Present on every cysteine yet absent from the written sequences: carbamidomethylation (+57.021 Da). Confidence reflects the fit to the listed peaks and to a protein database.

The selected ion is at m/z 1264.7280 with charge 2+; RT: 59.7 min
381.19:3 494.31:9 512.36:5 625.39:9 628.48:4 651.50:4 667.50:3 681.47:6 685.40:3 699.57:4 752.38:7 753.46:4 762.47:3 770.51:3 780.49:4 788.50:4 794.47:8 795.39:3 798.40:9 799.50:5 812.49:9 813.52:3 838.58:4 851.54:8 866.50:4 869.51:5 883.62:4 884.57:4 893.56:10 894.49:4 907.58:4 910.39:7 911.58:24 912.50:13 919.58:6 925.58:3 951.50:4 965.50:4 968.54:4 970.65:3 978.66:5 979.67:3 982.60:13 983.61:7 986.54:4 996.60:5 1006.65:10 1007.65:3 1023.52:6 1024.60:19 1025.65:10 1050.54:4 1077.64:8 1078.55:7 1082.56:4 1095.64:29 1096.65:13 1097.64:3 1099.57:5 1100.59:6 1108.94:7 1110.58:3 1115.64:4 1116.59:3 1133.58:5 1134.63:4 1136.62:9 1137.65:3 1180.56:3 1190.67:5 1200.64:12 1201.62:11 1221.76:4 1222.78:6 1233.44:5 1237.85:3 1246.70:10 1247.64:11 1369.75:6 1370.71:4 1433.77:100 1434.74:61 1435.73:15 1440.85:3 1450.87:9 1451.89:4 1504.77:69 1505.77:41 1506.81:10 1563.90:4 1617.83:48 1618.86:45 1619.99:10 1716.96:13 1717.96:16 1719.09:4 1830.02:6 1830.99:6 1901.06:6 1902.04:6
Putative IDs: {"LLSGSAVALVIAPTVLLTM[Oxidation]LSSAER": "fairly confident, 90%"}
Formula: C112H198N28O35S
Calculated monoisotopic mass: 2527.4295 Da
Intensity explained: 63%
Bond coverage: 9 of 24
Neutral mass: 2527.441 Da
Stretches of unproven order: L1-V7, P13-V15, T18-R25
Fragment ions: 628.48: b7, 681.47: b8-18, 794.47: b9-18, 812.49: b9, 813.52: b9 M+1, 883.62: a10, 893.56: b10-18, 910.39: y8, 911.58: b10, 912.50: b10 M+1, 996.60: a11, 1006.65: b11-18, 1007.65: b11-18 M+1, 1023.52: y9, 1024.60: b11, 1025.65: b11 M+1, 1077.64: b12-18, 1095.64: b12, 1096.65: b12 M+1, 1136.62: y10, 1137.65: y10 M+1, 1433.77: y13, 1434.74: y13 M+1, 1504.77: y14, 1505.77: y14 M+1, 1617.83: y15, 1618.86: y15 M+1, 1716.96: y16, 1717.96: y16 M+1, 1830.02: y17, 1830.99: y17 M+1, 1901.06: y18, 1902.04: y18 M+1

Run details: Mass spectrometer Orbitrap Fusion ETD, fragmentation CID. Expect fragment mass errors of up to 0.5 m/z. No biological sample was used; the peptides were synthesised.